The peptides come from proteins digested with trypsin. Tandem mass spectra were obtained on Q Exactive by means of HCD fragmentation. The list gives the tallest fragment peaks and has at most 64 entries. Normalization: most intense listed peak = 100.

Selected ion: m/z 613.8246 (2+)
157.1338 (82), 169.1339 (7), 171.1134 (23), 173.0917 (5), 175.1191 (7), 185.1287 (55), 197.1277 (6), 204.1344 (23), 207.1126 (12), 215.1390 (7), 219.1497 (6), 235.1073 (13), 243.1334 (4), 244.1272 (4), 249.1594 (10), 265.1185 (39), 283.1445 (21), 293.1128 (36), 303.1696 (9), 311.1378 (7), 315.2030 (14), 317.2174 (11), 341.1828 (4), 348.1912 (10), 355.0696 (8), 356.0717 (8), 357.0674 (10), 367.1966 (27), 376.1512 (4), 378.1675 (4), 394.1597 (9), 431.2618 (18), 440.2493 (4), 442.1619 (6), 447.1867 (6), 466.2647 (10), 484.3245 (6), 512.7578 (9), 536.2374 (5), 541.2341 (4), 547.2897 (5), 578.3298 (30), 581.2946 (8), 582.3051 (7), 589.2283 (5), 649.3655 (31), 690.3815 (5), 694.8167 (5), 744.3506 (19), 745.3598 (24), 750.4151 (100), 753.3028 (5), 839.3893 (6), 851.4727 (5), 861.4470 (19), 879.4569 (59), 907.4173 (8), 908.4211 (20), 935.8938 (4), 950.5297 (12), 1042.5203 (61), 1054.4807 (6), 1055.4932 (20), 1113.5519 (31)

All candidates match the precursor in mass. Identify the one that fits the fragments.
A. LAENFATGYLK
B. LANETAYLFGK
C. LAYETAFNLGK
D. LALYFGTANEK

LAYETAFNLGK (C). Ion types: b and y; matched: 3 for A, 4 for B, 11 for C and 3 for D.

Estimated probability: 0.99
Fragment matches: 204.1344 = y_2, 317.2174 = y_3, 431.2618 = y_4, 578.3298 = y_5, 649.3655 = y_6, 750.4151 = y_7, 879.4569 = y_8, 1042.5203 = y_9, 1113.5519 = y_10, 185.1287 = b_2, 348.1912 = b_3, 367.1966 = y_7-NH3^2, 861.4470 = y_8-H2O, 512.7578 = y_9-H2O^2, 157.1338 = a_2, 173.0917 = internal TA, 207.1126 = internal AY-CO, 235.1073 = internal AY, 265.1185 = internal YE-CO, 293.1128 = internal YE, 376.1512 = internal YET-H2O, 394.1597 = internal YET
Probably mixed in: AVFYYDVYGK [z=2] - 171.1134 = b_2, 466.2647 = y_4, 581.2946 = y_5, 907.4173 = y_7, 1054.4807 = y_8